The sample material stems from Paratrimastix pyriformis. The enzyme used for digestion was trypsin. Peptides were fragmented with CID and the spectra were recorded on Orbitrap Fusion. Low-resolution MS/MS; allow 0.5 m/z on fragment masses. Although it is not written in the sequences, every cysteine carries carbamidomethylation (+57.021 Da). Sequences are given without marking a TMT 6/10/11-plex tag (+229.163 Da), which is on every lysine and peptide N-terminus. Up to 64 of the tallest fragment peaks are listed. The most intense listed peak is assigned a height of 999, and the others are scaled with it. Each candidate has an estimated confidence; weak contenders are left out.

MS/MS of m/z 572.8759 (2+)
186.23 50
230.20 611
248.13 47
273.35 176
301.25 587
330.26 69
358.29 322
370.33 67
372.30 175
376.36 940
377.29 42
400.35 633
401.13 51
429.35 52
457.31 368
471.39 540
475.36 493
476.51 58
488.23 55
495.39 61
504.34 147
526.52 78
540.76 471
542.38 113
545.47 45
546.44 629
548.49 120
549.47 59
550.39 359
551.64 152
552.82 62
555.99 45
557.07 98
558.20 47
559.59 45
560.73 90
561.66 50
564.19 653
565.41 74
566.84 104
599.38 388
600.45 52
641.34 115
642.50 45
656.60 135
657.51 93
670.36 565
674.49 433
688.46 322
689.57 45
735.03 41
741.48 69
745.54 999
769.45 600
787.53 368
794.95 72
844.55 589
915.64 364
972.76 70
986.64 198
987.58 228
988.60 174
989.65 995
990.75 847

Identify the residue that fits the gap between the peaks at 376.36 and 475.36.
The spacing comes out at 99.00. That corresponds to valine (V), residue mass 99.07.

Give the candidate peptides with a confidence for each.
AVAQAVK, probability 99%

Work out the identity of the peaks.
273.35 -> a_1 | 301.25 -> b_1 | 358.29 -> y_1-H2O | 372.30 -> a_2 | 376.36 -> y_1 | 377.29 -> y_1 13C | 400.35 -> b_2 | 457.31 -> y_2-H2O | 471.39 -> b_3 | 475.36 -> y_2 | 476.51 -> y_2 13C | 546.44 -> y_3 | 564.19 -> parent-H2O 2+ | 599.38 -> b_4 | 600.45 -> b_4 13C | 670.36 -> b_5 | 674.49 -> y_4 | 741.48 -> a_6 | 745.54 -> y_5 | 769.45 -> b_6 | 844.55 -> y_6

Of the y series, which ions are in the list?
y1, y2, y3, y4, y5 and y6.

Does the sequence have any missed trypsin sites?
No missed sites.

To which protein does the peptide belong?
Exosome complex exonuclease RRP44 (PAPYR_4419, A0ABQ8ULG3), residues 1096 to 1102.